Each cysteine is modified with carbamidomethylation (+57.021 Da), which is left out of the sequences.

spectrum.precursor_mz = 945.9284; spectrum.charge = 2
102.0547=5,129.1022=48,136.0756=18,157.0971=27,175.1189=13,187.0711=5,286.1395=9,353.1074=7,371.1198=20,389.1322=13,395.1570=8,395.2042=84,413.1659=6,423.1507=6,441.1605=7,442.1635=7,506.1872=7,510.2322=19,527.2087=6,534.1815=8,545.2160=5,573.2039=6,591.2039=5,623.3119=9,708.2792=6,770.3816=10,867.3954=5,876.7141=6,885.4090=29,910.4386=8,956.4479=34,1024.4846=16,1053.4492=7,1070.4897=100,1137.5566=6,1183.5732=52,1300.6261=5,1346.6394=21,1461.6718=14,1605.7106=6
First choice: GVEGSDYINAS[Formyl]FIDGYR
Assignment confidence: 0.45
Next best: GVEGSDYINAS[Formyl]FLDGYR (confidence 0.45)
Interpreted peaks under the best match: imm E = 102.0547; a2 = 129.1022; imm Y = 136.0756; b2 = 157.0971; y1 = 175.1189; int EG = 187.0711; b3 = 286.1395; int EGSD = 389.1322; y3 = 395.2042; int GSDY = 423.1507; y4 = 510.2322; b6-H2O = 527.2087; b6 = 545.2160; y5 = 623.3119; b7 = 708.2792; y6 = 770.3816; y7-H2O = 867.3954; y7 = 885.4090; y8 = 956.4479; y9 = 1070.4897; y10 = 1183.5732; y11 = 1346.6394; y12 = 1461.6718; y14 = 1605.7106

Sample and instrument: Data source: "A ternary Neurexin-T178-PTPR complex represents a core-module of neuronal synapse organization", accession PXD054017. The study's record names Mus musculus and Rattus norvegicus. Recorded for this sample: genotype: T178B knockdown (shRNA); treatment: affinity purification with anti-PTPRS; method: Q Exactive HF-X, HCD top25. Digestion protease: trypsin.